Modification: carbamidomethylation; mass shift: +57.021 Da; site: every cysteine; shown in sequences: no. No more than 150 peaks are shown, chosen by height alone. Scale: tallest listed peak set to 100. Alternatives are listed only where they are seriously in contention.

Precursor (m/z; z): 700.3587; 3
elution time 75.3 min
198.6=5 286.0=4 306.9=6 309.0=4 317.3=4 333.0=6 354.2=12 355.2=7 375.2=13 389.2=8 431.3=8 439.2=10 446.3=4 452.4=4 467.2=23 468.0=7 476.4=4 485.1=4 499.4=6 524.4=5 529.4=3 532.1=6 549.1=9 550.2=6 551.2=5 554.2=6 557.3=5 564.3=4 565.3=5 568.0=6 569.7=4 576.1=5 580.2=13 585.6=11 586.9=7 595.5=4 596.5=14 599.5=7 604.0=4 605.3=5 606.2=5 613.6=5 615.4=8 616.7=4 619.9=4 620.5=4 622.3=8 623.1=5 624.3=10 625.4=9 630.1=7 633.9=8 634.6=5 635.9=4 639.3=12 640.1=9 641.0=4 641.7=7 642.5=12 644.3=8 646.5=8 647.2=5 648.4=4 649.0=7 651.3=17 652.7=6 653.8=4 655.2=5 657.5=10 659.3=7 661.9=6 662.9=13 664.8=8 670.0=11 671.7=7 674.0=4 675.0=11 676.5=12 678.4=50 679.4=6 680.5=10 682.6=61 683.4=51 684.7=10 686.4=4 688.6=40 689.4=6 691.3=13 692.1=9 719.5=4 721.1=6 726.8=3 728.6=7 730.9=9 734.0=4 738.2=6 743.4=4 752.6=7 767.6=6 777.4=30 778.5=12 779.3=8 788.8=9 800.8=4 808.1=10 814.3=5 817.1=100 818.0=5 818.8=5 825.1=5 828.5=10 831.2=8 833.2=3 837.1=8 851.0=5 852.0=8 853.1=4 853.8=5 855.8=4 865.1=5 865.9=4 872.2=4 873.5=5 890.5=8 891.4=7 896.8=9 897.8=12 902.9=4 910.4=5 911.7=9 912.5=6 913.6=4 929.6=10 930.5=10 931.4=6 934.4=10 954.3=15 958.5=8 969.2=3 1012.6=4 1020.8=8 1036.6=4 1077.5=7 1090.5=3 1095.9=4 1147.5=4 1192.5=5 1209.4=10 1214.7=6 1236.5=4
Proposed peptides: {"[Gln->pyro-Glu]-QIEIGTQQAQEIVEEICK": 0.99}
PTMs: cyclisation to pyroglutamate on the N-terminus
Formula: C89H147N23O33S
Monoisotopic mass: 2098.0252 Da
Error: +13.8 ppm
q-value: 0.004
Observed mass: 2098.054 Da
Stretches of unproven order: Q1-E3, T6-A9, Q10-E11, E15-I16, C17-K18
Explained peaks:
  549.1 y4
  678.4 y5
  777.4 y6
  389.2 y6²⁺
  890.5 y7
  1147.5 y9
  788.8 y13²⁺
  817.1 y14²⁺
  354.2 b3
  467.2 b4
  1209.4 b11
  896.8 b16²⁺
  808.1 y14-H2O²⁺
  596.5 b11-H2O²⁺
  439.2 a4
  468.0 b4 iso1
  679.4 y5 iso1
  778.5 y6 iso1

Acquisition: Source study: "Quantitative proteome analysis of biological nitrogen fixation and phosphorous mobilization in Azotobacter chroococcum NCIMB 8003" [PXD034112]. Sample conditions: organism: Azotobacter chroococcum; strain: NCIMB 8003; material: cells. The protein sample was treated with trypsin for digestion. MS2 spectra: CID, acquired on Orbitrap Fusion. Fragment tolerance: 0.5 m/z.